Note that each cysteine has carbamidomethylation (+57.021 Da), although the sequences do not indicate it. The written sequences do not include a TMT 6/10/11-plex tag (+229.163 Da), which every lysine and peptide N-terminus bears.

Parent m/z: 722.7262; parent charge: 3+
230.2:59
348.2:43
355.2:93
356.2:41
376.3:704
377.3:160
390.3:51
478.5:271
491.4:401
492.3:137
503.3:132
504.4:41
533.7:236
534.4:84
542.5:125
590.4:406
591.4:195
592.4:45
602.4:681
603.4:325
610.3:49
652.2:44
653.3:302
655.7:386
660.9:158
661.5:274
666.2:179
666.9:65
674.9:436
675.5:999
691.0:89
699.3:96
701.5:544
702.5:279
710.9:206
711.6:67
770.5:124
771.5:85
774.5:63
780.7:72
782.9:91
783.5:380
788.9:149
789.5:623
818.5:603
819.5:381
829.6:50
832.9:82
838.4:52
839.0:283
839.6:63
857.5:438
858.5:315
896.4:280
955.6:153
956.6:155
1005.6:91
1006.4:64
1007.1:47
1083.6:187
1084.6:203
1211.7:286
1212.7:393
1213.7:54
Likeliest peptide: CLVPASPEQHVEVDK [99%]
PTMs: only the fixed ones | Elemental formula: C89[13C]8H158N22[15N]2O29S | Precursor mass error: +0.5 ppm | Matched intensity: 59% | Cleavages seen: 11 of 14 | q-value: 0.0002 | Source protein: Rho GTPase-activating protein 4 (ARHGAP4, P98171) | Species: Homo sapiens | Residues the ladder does not order: P4-A5, E8-Q9, V11-E12
What each peak is:
230.2:59 "?"
348.2:43 "?"
355.2:93 "?"
356.2:41 "?"
376.3:704 "y1"
377.3:160 "y1 isotope"
390.3:51 "b1"
478.5:271 "y6(2+)"
491.4:401 "y2"
492.3:137 "y2 isotope"
503.3:132 "b2"
504.4:41 "b2 isotope"
533.7:236 "?"
534.4:84 "?"
542.5:125 "y7(2+) or b8(2+)"
590.4:406 "y3"
591.4:195 "y3 isotope"
592.4:45 "?"
602.4:681 "b3"
603.4:325 "b3 isotope"
610.3:49 "?"
652.2:44 "?"
653.3:302 "?"
655.7:386 "y9(2+)"
660.9:158 "?"
661.5:274 "?"
666.2:179 "?"
666.9:65 "?"
674.9:436 "b10(2+)"
675.5:999 "?"
691.0:89 "?"
699.3:96 "b4 or y10(2+)"
701.5:544 "y4-H2O"
702.5:279 "?"
710.9:206 "?"
711.6:67 "?"
770.5:124 "b5"
771.5:85 "?"
774.5:63 "?"
780.7:72 "?"
782.9:91 "y12(2+)"
783.5:380 "?"
788.9:149 "b12(2+)"
789.5:623 "?"
818.5:603 "y5"
819.5:381 "y5 isotope"
829.6:50 "?"
832.9:82 "y13(2+)"
838.4:52 "b13(2+)"
839.0:283 "?"
839.6:63 "b6-H2O"
857.5:438 "b6"
858.5:315 "?"
896.4:280 "b14(2+)"
955.6:153 "y6"
956.6:155 "?"
1005.6:91 "?"
1006.4:64 "?"
1007.1:47 "?"
1083.6:187 "y7 or b8"
1084.6:203 "?"
1211.7:286 "b9"
1212.7:393 "y8"
1213.7:54 "y8 isotope"

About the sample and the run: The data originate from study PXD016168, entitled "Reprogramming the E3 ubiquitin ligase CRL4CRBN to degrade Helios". The sample is from Homo sapiens. Sample details: run type: fraction series; strain: Jurkat; material: cells; health: T-cell acute lymphoblastic leukemia cell line; time: 4 hours; tmt channels: vehicle (DMSO) x3, ALV1 1 µM, ALV2 1 µM; fraction: 23. Cleavage enzyme: trypsin. The instrument was Orbitrap Fusion Lumos, and the fragmentation method was CID. Expect fragment mass errors of up to 0.5 m/z.